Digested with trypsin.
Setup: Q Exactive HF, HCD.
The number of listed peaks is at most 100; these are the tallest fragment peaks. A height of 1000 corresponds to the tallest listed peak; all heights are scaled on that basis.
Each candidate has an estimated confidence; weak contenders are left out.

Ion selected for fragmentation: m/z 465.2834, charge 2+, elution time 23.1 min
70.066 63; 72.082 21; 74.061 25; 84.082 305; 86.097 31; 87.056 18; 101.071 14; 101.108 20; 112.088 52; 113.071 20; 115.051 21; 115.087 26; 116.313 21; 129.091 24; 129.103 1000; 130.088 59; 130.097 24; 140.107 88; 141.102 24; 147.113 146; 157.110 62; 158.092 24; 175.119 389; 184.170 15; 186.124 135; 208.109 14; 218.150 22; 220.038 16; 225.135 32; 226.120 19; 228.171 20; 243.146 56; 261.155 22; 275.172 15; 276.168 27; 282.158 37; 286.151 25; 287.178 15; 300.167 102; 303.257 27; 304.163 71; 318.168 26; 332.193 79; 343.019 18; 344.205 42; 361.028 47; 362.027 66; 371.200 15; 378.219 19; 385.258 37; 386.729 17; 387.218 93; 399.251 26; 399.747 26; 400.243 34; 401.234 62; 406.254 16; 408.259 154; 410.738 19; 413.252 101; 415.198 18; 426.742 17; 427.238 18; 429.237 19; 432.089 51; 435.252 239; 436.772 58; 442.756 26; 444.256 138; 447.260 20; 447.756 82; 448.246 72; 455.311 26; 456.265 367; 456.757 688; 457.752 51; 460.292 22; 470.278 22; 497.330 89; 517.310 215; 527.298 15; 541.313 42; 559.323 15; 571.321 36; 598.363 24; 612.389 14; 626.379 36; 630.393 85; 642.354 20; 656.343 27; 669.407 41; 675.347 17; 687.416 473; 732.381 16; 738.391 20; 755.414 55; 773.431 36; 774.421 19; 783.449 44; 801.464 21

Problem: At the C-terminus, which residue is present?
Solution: K, that is, lysine.

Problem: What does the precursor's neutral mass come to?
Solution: 928.552 Da, i.e. (m/z − 1.00728) × 2.

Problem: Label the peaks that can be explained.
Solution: y1 +K = 147.113, y2 +A = 218.150, y3 +G = 275.172, y4 +G = 332.193, y5 +K = 460.292, y6 +G = 517.310, y7 +L = 630.393, y8 +G = 687.416, y9++ +K = 408.259, y10++ +G = 436.772, b2 +GG = 115.051, b3 +K = 243.146, b4 +G = 300.167, b5 +L = 413.252, b6 +G = 470.278, b7 +K = 598.363, b10 +GGA = 783.449, y1-H2O = 129.103, y1-NH3 = 130.088, y9-NH3++ = 399.747, b3-H2O = 225.135, b3-NH3 = 226.120, b4-H2O = 282.158, a2 = 87.056, a5 = 385.258, imm(K-NH3) = 84.082, imm(L/I) = 86.097, imm(K) = 101.108

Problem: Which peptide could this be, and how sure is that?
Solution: GGKGLGKGGAK (prob. 90%)

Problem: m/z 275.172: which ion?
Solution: m/z 275.172 is identified as y3, representing the last 3 residues (GAK), charge 1+.

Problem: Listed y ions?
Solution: y1, y2, y3, y4, y5, y6, y7, y8, y9 and y10.

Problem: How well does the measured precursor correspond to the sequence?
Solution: m/z (calc) = 465.2800; error = +7.3 ppm.

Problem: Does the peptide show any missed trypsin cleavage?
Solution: 2 in total, after K3 and K7.